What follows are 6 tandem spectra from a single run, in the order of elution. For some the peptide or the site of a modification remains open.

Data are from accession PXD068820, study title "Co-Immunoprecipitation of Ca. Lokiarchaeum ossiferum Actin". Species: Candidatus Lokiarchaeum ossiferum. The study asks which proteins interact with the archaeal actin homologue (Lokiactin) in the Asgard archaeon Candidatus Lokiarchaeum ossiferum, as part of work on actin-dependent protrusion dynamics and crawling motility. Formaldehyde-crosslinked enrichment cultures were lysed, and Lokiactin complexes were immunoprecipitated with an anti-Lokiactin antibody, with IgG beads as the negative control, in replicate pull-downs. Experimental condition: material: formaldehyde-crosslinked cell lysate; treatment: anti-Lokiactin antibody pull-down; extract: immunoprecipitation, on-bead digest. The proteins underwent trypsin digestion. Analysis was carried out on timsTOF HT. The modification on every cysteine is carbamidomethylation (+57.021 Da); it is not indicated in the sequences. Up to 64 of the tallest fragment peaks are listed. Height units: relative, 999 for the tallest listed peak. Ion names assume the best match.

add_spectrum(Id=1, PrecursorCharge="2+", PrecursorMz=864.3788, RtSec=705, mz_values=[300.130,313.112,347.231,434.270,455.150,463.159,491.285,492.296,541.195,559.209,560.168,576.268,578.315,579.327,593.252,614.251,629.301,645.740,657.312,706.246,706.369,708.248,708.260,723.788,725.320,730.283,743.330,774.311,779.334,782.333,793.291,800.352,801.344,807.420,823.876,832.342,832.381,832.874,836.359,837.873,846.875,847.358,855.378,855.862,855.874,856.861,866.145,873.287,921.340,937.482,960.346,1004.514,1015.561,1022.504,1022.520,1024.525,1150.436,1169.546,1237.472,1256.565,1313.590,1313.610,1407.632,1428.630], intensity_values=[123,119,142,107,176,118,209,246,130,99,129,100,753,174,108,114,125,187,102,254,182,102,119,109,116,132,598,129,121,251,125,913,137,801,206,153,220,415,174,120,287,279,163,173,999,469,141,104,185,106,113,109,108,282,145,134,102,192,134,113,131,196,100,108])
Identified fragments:
347.231 y3
491.285 y5
578.315 y6
706.369 y7
807.420 y8
1022.504 y10
1169.546 y11
1256.565 y12
1313.610 y13
657.312 y13(2+)
1428.630 y14
743.330 y15(2+)
800.352 y16(2+)
300.130 b4
559.209 b7
706.246 b8
793.291 b9
921.340 b10
1150.436 b12
1237.472 b13
1004.514 y10-H2O
576.268 y11-H2O(2+)
455.150 b6-NH3
541.195 b7-H2O
832.381 precursor-CH4SO(2+)
855.378 precursor-H2O(2+)
855.862 precursor-NH3(2+)
Proposed sequence: GANGDGSM(ox)SQTQSGSTVK - very high, 99%
Mods: oxidation on M8
Precursor error: +0.1 ppm
Bonds covered: 13 of 17
Stretches of unproven order: G1-A2, G14-S15, T16-K18

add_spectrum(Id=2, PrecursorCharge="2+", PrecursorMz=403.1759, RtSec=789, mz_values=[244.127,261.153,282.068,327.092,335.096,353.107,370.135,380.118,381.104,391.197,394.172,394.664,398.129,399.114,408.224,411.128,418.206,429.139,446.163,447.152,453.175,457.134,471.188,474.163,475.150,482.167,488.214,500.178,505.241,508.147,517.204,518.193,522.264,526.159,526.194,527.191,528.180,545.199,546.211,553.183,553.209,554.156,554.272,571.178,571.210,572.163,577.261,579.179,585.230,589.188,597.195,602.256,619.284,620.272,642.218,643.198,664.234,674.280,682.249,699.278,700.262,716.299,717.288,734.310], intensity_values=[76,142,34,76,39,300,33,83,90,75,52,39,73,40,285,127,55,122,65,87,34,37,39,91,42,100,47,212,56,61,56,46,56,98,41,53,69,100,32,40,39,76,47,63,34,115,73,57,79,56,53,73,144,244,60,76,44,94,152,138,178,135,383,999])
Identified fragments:
261.153 y2
408.224 y3
505.241 y4
619.284 y5
734.310 y6
398.129 b4
545.199 b5
244.127 y2-NH3
391.197 y3-NH3
488.214 y4-NH3
602.256 y5-NH3
716.299 y6-H2O
717.288 y6-NH3
380.118 b4-H2O
381.104 b4-NH3
527.191 b5-H2O
642.218 b6-NH3
370.135 a4
517.204 a5
394.172 precursor-H2O(2+)
394.664 precursor-NH3(2+)
327.092 int DNN(-nh3)
474.163 int DNN(-nh3)F
Proposed sequence: ADNN(-nh3)FNK - low, 45%; ADN(-nh3)NFNK - very low, 30%; other - very low, 25%
The fragments leave the site open.

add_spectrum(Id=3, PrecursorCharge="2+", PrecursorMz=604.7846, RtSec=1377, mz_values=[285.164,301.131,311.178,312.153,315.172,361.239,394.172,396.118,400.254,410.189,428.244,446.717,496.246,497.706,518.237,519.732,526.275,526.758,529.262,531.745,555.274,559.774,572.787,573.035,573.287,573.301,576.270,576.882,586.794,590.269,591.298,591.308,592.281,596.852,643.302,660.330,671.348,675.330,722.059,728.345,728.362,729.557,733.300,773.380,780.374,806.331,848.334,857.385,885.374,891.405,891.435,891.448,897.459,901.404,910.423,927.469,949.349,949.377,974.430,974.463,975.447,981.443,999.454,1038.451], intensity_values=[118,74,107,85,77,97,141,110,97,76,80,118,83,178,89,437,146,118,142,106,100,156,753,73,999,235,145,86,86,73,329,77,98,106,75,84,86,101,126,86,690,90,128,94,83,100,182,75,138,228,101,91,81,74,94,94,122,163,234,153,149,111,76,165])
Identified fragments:
361.239 y3
591.298 y5
728.362 y6
891.435 y7
1038.451 y8
519.732 y8(2+)
576.270 y9(2+)
733.300 b6
848.334 b7
949.377 b8
573.287 y5-H2O
974.463 y8-CH4SO
885.374 b8-CH4SO
572.787 precursor-CH4SO(2+)
Proposed sequence: GIM(ox)YHDDTIK - low, 60%; GIM(ox)YHDESIK - very low, 35%
More than one peptide fits the precursor and some of the fragments.

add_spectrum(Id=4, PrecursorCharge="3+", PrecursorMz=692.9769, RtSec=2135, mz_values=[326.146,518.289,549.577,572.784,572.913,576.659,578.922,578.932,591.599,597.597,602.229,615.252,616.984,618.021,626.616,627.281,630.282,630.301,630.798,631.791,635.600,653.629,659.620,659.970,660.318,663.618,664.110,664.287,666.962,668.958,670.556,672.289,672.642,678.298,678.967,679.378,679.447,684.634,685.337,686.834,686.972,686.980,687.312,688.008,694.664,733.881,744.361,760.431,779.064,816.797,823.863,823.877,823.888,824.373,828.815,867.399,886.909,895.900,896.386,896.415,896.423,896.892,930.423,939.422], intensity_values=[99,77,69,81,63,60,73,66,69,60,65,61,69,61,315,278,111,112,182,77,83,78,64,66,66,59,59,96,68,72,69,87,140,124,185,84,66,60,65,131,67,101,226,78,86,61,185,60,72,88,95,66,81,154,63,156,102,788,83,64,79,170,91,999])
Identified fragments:
572.784 y10(2+)
630.301 y11(2+)
686.834 y12(2+)
823.877 y14(2+)
867.399 y15(2+)
895.900 y16(2+)
939.422 y17(2+)
626.616 y17(3+)
886.909 y16-H2O(2+)
930.423 y17-H2O(2+)
326.146 b4-H2O
686.972 precursor-H2O(3+)
687.312 precursor-NH3(3+)
Proposed sequence: (carb)-GVSGSCNIDVVCPEGDGRR - very low, 35%; other - moderate, 65%

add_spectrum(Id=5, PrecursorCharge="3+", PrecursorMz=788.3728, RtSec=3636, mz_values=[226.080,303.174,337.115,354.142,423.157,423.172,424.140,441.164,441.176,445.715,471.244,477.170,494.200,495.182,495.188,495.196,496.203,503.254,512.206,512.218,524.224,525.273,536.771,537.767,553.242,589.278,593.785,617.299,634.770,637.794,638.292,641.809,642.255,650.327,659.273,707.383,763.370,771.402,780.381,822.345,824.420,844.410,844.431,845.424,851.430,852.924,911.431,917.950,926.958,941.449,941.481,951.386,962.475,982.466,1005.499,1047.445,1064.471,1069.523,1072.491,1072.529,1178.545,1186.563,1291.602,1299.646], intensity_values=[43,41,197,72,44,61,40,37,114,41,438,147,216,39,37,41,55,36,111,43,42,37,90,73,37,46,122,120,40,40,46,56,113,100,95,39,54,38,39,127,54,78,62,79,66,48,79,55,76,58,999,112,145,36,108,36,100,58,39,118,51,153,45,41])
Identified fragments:
1186.563 y10
1299.646 y11
354.142 b3
951.386 b8
1064.471 b9
589.278 b10(2+)
Proposed sequence: DHTYETGFIIELEEITEVQP - low, 60%; other - low, 40%

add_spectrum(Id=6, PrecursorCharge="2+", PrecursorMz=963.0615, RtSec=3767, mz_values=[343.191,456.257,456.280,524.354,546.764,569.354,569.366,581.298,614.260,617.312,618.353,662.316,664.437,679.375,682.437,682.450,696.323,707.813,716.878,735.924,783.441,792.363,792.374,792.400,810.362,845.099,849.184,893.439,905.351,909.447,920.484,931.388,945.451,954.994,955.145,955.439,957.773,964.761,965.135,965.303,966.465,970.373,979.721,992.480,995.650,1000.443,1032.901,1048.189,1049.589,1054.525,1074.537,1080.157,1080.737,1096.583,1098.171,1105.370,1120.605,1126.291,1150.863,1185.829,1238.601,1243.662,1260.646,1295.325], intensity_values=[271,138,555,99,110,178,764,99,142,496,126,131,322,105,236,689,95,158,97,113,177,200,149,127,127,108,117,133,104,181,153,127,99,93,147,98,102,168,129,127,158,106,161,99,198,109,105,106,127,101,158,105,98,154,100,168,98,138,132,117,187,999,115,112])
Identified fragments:
792.400 y7
1243.662 y12
456.280 b5
569.366 b6
682.450 b7
945.451 y9-NH3
783.441 y15-NH3(2+)
664.437 b7-H2O
Proposed sequence: LTGAIILPAIAVPDQTFGK - low, 45%; other - low, 55%